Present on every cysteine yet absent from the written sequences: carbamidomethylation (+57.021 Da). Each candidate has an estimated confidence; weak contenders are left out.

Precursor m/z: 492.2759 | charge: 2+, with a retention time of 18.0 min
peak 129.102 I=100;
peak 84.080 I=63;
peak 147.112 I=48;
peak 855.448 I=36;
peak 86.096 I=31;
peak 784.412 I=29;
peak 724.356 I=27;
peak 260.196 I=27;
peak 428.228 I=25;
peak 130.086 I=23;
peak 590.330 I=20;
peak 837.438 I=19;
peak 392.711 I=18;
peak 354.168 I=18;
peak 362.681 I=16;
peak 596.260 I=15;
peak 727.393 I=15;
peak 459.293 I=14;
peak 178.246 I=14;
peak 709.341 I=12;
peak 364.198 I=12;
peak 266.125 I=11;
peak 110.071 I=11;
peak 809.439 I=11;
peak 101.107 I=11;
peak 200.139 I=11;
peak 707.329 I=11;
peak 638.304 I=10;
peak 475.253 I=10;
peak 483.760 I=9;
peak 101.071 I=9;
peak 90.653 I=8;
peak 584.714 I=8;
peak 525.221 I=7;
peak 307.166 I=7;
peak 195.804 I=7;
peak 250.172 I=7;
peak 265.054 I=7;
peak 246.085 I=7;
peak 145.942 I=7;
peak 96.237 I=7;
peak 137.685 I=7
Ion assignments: y1-H2O (129.10), imm K-NH3 (84.08), y1 (147.11), y8 (855.45), imm L/I (86.10), y7 (784.41), b7 (724.36), y2 (260.20), y8++ (428.23), y1-NH3 (130.09), y5 (590.33), b8 (837.44), y7++ (392.71), b7-NH3++ (354.17), b7++ (362.68), y6 (727.39), y4 (459.29), y6++ (364.20), int(AGH) (266.13), imm H (110.07), a8 (809.44), a1 (101.11), b2 (200.14), b7-NH3 (707.33), precursor-NH3++ (483.76), imm Q (101.07)
Candidates:
1) KAGHMAQIK (near certain)
Modified residues: none
Molecular formula: C42H74N14O11S
Monoisotopic mass: 982.5382 Da
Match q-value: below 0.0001
Measured neutral mass: 982.537 Da

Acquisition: Sampled organism(s): Prevotella intermedia ATCC 25611 = DSM 20706. Recorded for this sample: strain: ATCC 25611. Cleaved with trypsin. For these measurements the instrument was Orbitrap Fusion Lumos.